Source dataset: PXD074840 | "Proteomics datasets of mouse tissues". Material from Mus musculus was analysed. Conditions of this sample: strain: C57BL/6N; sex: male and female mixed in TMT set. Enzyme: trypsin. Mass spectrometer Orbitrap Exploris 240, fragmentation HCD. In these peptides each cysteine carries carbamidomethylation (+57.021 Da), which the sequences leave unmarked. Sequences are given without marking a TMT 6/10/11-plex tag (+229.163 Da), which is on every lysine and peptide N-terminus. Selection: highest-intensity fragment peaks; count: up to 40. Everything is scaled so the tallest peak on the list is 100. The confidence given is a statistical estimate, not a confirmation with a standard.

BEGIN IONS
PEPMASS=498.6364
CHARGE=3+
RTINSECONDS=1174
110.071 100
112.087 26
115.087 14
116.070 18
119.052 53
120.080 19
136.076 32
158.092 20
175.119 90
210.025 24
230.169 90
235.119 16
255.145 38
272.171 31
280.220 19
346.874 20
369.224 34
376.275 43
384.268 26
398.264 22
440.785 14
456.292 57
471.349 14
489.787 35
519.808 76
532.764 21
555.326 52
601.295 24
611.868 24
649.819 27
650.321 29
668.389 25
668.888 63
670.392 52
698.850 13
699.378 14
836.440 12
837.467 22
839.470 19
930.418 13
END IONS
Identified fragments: [(175.119, "y1"), (272.171, "y2"), (456.292, "y4"), (699.378, "y6"), (836.440, "y7"), (398.264, "b3++"), (519.808, "b5++"), (555.326, "b6++"), (611.868, "b7++"), (158.092, "y1-NH3"), (255.145, "y2-NH3"), (110.071, "H immonium"), (112.087, "R-NH3 immonium"), (230.169, "intact tag")]
Possible sequences: {"KAHQDALPR": "very strong"}
PTMs: only the fixed ones
Molecular formula: C60[13C]8H114N18[15N]2O17
Calculated monoisotopic mass: 1492.8880 Da
Mass error: -0.4 ppm
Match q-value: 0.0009
From protein: Carnitine O-acetyltransferase (Crat, P47934)
Protein positions: 29-37